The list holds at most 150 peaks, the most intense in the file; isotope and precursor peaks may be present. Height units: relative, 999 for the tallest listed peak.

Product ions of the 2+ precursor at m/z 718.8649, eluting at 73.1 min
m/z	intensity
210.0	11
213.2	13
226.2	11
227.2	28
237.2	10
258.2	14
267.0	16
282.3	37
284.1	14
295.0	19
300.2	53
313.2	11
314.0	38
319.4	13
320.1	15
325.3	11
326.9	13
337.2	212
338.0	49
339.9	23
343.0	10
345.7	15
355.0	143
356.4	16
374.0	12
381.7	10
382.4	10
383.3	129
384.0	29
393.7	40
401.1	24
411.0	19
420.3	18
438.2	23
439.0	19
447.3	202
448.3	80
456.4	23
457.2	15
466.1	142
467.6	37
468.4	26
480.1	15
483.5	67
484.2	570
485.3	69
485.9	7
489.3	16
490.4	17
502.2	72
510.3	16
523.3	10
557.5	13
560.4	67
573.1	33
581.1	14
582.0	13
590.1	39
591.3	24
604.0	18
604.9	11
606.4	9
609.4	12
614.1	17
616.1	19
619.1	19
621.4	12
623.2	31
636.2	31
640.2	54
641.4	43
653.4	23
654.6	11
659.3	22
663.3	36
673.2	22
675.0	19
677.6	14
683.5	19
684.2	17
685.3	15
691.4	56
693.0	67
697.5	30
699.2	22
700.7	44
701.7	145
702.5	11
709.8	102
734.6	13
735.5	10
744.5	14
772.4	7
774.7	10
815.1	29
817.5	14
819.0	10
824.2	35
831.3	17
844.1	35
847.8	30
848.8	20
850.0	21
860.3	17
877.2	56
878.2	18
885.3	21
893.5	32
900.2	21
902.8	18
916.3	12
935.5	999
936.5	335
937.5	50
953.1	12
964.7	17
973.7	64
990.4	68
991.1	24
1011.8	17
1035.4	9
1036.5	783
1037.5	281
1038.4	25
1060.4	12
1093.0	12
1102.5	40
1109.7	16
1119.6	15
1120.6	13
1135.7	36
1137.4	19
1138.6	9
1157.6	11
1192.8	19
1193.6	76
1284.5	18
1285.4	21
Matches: {"EDGVTPFMIFFK[Label:13C(6)]": "99%"}
Mods: a heavy SILAC label on K12; Theoretical neutral mass: 1435.7153 Da; Mass error: -0.0 ppm; Cleavages seen: 7 of 11; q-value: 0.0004; Stretches of unproven order: E1-G3, P6-F7, F11-K12
Annotated peaks:
m/z 300.2: y2 +FK[Label:13C(6)]
m/z 447.3: y3 +F
m/z 560.4: y4 +I
m/z 691.4: y5 +M
m/z 935.5: y7 +PF
m/z 1036.5: y8 +T
m/z 1135.7: y9 +V
m/z 401.1: b4
m/z 502.2: b5 +T
m/z 990.4: b9
m/z 227.2: b2-H2O
m/z 383.3: b4-H2O
m/z 484.2: b5-H2O
m/z 709.8: prec-H2O²⁺
m/z 448.3: y3 13C
m/z 485.3: b5-H2O 13C
m/z 936.5: y7 13C
m/z 1037.5: y8 13C

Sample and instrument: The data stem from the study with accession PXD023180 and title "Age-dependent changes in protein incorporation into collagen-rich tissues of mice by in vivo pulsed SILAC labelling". The sample was obtained from Mus musculus. Conditions of this sample: treatment: pulsed SILAC heavy lysine diet. Proteolytic enzyme: trypsin. Precursors were fragmented using CID. Fragment m/z values are accurate only to about 0.5.